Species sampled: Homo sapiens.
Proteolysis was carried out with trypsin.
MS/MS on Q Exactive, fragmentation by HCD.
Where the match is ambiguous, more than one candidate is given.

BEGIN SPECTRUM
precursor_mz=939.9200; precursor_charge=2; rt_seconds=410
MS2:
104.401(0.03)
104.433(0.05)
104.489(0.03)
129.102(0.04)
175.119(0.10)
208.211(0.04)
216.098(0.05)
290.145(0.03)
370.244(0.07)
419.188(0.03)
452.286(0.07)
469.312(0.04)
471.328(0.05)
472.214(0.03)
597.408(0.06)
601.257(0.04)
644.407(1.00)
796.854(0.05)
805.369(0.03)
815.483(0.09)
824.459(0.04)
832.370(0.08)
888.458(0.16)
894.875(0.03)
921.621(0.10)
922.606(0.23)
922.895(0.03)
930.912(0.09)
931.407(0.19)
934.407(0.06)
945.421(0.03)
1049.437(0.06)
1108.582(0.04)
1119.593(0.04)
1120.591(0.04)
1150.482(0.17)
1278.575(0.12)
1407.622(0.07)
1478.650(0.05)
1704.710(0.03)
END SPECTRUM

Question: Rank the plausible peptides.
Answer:
1. TNANAEKTDEEEKEDR, near certain, 99%

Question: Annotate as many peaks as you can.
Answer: 175.12 [y1], 216.10 [b2], 290.15 [y2], 419.19 [y3], 472.21 [b5], 601.26 [b6], 796.85 [y13++], 805.37 [y6], 832.37 [y14++], 930.91 [prec-H2O++], 931.41 [prec-NH3++], 934.41 [y7], 945.42 [b9], 1049.44 [y8], 1150.48 [y9], 1278.58 [y10], 1407.62 [y11], 1478.65 [y12], 1704.71 [b15]

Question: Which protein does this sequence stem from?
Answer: ATP-dependent RNA helicase DDX19B (DDX19B, Q9UMR2), residues 41 to 56.

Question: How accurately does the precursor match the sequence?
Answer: The deviation from the calculated m/z of 939.9192 is +0.8 ppm.

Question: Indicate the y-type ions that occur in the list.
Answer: y1, y2, y3, y6, y7, y8, y9, y10, y11, y12, y13 and y14.

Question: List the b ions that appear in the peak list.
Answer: b2, b5, b6, b9 and b15.